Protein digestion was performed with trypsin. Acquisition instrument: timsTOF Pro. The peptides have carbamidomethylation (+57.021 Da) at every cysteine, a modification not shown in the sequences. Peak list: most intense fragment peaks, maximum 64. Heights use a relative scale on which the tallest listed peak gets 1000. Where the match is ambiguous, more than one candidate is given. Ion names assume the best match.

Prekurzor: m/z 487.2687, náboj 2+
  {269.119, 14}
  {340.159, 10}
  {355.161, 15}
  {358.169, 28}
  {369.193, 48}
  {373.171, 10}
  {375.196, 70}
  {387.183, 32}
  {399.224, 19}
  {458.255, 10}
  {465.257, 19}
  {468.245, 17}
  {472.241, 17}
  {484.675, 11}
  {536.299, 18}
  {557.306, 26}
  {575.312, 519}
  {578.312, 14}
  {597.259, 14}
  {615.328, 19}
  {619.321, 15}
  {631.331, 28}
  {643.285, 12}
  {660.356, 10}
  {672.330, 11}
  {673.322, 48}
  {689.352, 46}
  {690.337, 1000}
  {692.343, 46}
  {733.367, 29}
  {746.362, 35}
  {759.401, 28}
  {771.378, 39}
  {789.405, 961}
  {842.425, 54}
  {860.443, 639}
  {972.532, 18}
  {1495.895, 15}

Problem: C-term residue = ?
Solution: R, arginine.

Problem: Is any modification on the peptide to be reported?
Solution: No, there is none to report.

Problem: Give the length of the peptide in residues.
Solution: Residues: 9.

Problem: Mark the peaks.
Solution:
* 375.196 = y3
* 575.312 = y5
* 690.337 = y6
* 789.405 = y7
* 860.443 = y8
* 399.224 = b4
* 358.169 = y3-17
* 557.306 = y5-18
* 672.330 = y6-18
* 842.425 = y8-18
* 468.245 = b5-18
* 373.171 = internal AVDS
* 387.183 = internal DSIA

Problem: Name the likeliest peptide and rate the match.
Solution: LAVDSIAER (confidence 0.99)

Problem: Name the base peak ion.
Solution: The peak at m/z 690.337 comes from y6, that is, the last 6 residues (DSIAER), charge 1+.